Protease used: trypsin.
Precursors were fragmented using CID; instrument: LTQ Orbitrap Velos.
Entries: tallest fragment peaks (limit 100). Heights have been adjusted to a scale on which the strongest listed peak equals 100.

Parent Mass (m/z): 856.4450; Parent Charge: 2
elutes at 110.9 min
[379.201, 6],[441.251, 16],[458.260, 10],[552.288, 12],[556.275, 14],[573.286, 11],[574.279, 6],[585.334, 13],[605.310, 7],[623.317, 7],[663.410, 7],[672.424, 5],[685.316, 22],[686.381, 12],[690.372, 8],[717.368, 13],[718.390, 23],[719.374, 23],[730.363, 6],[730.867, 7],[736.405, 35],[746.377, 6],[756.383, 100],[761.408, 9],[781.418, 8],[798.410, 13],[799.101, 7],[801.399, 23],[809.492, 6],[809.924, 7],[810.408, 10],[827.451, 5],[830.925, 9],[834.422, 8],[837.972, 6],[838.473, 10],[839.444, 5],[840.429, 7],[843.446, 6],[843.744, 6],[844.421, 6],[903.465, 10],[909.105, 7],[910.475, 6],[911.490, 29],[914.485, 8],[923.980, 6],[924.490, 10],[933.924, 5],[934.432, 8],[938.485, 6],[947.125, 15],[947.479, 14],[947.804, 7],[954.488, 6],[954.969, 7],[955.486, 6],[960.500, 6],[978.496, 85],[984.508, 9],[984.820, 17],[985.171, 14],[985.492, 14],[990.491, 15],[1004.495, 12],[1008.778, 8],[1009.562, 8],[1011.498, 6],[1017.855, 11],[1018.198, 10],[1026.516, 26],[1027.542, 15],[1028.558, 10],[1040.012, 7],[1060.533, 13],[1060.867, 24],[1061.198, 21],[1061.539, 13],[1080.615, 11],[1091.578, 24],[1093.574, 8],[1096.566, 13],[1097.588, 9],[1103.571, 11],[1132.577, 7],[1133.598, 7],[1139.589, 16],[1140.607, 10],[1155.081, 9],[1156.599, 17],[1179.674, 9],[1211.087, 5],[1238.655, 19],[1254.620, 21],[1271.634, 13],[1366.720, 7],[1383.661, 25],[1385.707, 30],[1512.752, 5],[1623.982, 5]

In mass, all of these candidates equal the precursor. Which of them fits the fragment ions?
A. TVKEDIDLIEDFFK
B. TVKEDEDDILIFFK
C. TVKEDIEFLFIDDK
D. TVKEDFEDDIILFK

Answer A: TVKEDIDLIEDFFK. Matched b and y ions: 17 for A, 8 for B, 8 for C and 6 for D.

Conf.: 99%
Peaks accounted for: 441.251 y3, 458.260 b4, 556.275 y4, 573.286 b5, 685.316 y5, 686.381 b6, 756.383 y12 2+, 798.410 y6, 801.399 b7, 911.490 y7, 914.485 b8, 1009.562 b9-H2O, 1026.516 y8, 1139.589 y9, 1156.599 b10, 1254.620 y10, 1271.634 b11, 1383.661 y11